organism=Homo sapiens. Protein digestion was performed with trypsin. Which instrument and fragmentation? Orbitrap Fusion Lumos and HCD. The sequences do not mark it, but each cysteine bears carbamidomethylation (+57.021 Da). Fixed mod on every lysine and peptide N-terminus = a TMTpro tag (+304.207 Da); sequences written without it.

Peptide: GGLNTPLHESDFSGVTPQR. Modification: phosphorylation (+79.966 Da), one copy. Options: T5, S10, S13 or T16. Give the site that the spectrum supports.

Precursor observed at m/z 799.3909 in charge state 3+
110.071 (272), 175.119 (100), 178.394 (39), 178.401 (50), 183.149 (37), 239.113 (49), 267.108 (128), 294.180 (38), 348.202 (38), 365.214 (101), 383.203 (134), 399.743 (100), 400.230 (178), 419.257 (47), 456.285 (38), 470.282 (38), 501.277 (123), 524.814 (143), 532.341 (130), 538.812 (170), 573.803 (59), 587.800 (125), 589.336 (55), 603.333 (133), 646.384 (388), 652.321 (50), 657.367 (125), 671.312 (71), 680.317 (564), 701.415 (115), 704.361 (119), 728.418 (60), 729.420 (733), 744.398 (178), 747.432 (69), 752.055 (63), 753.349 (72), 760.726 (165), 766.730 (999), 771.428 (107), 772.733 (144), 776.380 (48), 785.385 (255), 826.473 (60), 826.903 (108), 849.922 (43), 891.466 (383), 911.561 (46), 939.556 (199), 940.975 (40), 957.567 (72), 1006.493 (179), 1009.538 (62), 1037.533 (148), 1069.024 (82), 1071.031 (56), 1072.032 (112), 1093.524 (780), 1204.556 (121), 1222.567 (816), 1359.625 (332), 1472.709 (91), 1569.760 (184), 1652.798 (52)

Localized to T5: GGLNT[Phospho]PLHESDFSGVTPQR. Putting the modification on T5 matches y12^2 at 680.317, y10 at 1093.524 and y11 at 1222.567; putting it on S10 does not. On the basis of y12^2 at 680.317, y10 at 1093.524 and y11 at 1222.567, the site that fits is T5, not S13. T5 accounts for y8 at 891.466, y10 at 1093.524 and y11 at 1222.567, which T16 cannot do.

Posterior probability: 99%
Fragment assignments: 766.730 p-H3PO4^3, 1222.567 y11, 1093.524 y10, 729.420 b5-H3PO4, 680.317 y12^2, 646.384 b4, 891.466 y8, 1359.625 y12, 110.071 immonium H, 785.385 y14^2, 939.556 b7-H3PO4, 1569.760 y14, 1006.493 y9, 744.398 y7, 400.230 y3, 538.812 b8-H3PO4^2, 1037.533 b7, 383.203 y3-NH3, 603.333 b9-H3PO4^2, 532.341 b3, 267.108 internal HE, 657.367 y6, 587.800 b8^2, 501.277 y4, 1204.556 y11-H2O, 704.361 b11-H3PO4^2, 826.903 y15-H3PO4^2, 175.119 y1, 1472.709 y13, 753.349 b11^2, 671.312 y12-H2O^2, 1009.538 a7, 826.473 b6-H3PO4, 1652.798 y15-H3PO4, 652.321 b9^2, 239.113 internal HE-CO, 776.380 y14-H2O^2, 419.257 b2, 849.922 b14-H3PO4^2, 348.202 internal PLH